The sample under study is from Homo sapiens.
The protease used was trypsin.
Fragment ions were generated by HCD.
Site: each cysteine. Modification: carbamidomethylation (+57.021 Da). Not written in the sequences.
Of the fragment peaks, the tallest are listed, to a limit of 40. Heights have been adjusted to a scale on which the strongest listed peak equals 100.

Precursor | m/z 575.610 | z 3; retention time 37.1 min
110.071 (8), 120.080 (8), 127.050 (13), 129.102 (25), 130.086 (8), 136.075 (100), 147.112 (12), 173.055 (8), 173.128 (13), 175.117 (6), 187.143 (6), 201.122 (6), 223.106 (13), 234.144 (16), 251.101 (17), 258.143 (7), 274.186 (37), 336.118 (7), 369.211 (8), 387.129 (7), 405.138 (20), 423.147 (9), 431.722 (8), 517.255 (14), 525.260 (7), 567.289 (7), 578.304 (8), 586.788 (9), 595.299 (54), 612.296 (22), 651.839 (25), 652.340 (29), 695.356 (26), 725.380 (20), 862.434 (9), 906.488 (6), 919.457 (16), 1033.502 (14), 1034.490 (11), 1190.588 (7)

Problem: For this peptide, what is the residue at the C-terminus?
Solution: Lysine (K)

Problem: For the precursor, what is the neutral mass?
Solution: With 1.00728 as the proton mass, (m/z − 1.00728) × 3 = 1723.808 Da.

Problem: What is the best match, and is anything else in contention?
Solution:
#1 GDYSIGVNGHLSGAYSK, 0.99

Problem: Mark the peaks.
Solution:
- H immonium, 110.07
- y1-H2O, 129.10
- y1-NH3, 130.09
- Y immonium, 136.08
- y1, 147.11
- b2, 173.06
- SI-CO internal, 173.13
- SI internal, 201.12
- YS-CO internal, 223.11
- y2, 234.14
- YS internal, 251.10
- SIG internal, 258.14
- b3, 336.12
- b4-H2O, 405.14
- b4, 423.15
- y8++, 431.72
- y10++, 517.26
- y5, 525.26
- y12-NH3++, 586.79
- y12++, 595.30
- y6, 612.30
- y13++, 651.84
- y13++ 13C, 652.34
- y14++, 695.36
- y7, 725.38
- y8, 862.43
- y9, 919.46
- y10, 1033.50